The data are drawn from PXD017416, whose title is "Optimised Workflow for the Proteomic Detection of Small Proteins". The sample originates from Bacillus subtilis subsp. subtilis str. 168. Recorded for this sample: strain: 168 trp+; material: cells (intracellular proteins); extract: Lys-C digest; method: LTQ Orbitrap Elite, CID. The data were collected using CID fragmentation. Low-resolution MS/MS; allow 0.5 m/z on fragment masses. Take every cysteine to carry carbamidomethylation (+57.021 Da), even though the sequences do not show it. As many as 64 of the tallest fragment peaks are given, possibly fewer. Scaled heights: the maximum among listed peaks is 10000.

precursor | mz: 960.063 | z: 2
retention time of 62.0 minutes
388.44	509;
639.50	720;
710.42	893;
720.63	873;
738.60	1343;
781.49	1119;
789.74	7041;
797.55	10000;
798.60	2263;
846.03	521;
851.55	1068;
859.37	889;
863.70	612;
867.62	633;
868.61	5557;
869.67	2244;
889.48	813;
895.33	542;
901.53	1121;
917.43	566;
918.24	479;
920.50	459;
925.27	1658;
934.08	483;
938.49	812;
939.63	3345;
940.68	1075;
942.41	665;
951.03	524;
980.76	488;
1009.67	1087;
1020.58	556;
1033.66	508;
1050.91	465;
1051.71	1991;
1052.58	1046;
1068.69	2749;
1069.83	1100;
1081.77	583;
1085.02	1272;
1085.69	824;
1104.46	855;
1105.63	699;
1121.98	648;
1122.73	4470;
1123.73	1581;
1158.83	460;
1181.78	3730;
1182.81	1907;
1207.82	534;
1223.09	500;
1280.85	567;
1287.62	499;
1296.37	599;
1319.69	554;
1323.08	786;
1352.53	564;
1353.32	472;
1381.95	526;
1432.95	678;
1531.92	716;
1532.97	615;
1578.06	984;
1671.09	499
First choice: DLIPVTVIEAAPNVVLQK
Confidence in the match: 0.99
PTMs: none | Formula: C88H151N21O26 | Explained intensity: 72% | Protein's organism: Bacillus subtilis | Observed mass: 1918.111 Da | Specificity: one end was not made by the enzyme | Order not shown by the fragments: D1-L2, P4-V5, P12-V14, L16-K18
Identified fragments:
y3	388.44
y7	797.55
y8	868.61
y9	939.63
y10	1068.69
y11	1181.78
y12	1280.85
y13	1381.95
y15	1578.06
y15^2	789.74
y16^2	846.03
b6	639.50
b7	738.60
b8	851.55
b9	980.76
b10	1051.71
b11	1122.73
b14	1432.95
b15	1531.92
b7-18	720.63
b10-18	1033.66
a7	710.42
y7 13C	798.60
y8 13C	869.67
y9 13C	940.68
b10 13C	1052.58
y10 13C	1069.83
b11 13C	1123.73
y11 13C	1182.81
b15 13C	1532.97